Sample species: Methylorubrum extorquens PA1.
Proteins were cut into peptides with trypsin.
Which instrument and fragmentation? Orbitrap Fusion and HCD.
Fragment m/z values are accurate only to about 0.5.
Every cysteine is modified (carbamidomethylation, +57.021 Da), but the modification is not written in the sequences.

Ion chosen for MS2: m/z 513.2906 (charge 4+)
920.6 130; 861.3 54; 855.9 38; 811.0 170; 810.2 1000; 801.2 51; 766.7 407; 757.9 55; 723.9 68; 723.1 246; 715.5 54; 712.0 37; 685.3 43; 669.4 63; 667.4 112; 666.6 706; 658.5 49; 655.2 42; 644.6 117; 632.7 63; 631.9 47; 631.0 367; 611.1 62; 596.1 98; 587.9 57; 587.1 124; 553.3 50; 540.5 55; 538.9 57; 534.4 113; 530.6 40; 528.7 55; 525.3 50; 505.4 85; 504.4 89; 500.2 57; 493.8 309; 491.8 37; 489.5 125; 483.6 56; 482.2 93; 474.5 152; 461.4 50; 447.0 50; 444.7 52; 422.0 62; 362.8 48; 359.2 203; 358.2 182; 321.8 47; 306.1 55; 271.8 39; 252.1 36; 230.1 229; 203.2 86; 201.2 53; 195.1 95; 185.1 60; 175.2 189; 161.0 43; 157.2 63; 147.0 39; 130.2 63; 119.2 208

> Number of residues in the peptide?
A total of 19 residues.

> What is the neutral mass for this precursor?
Computed: 2049.133 Da. Method: (m/z − 1.00728) × 4.

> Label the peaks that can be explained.
175.2 is y1, 359.2 is y3, 474.5 is y4, 920.6 is y8, 538.9 is y9^2, 631.0 is y11^2, 666.6 is y12^2, 723.1 is y13^2, 766.7 is y14^2, 810.2 is y15^2, 230.1 is b2, 157.2 is y1-18

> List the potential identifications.
TQTTSSLAALRPVLHDAIR
Assignment confidence: 99%

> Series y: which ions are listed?
y1, y3, y4, y8, y9, y11, y12, y13, y14 and y15.

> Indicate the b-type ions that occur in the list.
b2.

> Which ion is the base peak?
m/z 810.2 = y15^2; the last 15 residues (SSLAALRPVLHDAIR), charge 2+.